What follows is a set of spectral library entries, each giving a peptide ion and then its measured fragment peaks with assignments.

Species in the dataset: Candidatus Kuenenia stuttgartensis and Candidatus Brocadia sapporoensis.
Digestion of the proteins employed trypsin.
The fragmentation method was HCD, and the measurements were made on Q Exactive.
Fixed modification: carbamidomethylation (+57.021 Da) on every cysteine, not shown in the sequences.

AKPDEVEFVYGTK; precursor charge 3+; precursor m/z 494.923
104.054 31
110.072 173
118.999 40
120.082 749 imm(F)
129.067 27
129.103 1000 y1-H2O
130.050 43
130.066 28
130.087 143 y1-NH3
134.994 36
136.076 535 imm(Y)
141.103 51
143.119 77
147.113 249 y1
149.010 48
157.098 37
159.077 45 int. GT
161.129 33
173.129 52
175.088 31
175.120 191
181.098 29
183.113 60 b2-NH3
183.150 52
185.093 76 int. PD-CO
185.166 137
187.108 35
199.182 30
200.140 106 b2
201.124 322
212.141 29
213.070 44
213.088 173 int. PD
213.160 46
216.135 141
219.150 150 int. FV-CO
221.093 64 int. YG
221.129 46
223.109 27
226.119 75
229.119 107
230.151 75 y2-H2O
231.115 52
235.146 46 int. VY-CO
237.161 31
241.064 34
244.130 52
245.077 34 int. DE
247.145 64 int. FV
248.162 144 y2
249.124 43 int. EF-CO
260.162 42
263.140 28 int. VY
277.119 68 int. EF
284.160 37 y5 2+
287.173 48 y3-H2O
294.147 33
305.183 328 y3
306.672 29
311.172 39
314.138 37
322.141 45 int. YGT
322.709 28
327.168 57
342.131 341 int. PDE
344.145 45
344.193 28
376.190 37 b7-H2O 2+
380.225 36
395.196 42 b4-NH3
403.233 84
413.208 59
441.200 164 int. PDEV
450.236 70 y4-H2O
468.247 553 y4
470.221 36
486.293 29
498.219 102
515.320 42
516.317 134
523.250 27 b5-H2O
524.237 97 b5-NH3
541.263 108 b5
542.257 33
567.316 200 y5
570.239 68 int. PDEVE
597.288 43
607.344 30
621.340 38
623.302 29 b6-NH3
640.335 51 b6
644.412 61
714.386 191 y6
717.305 30
759.440 83
760.434 28
769.375 43 b7
825.418 53 y7-H2O
843.426 98 y7
889.441 39
Certainty: high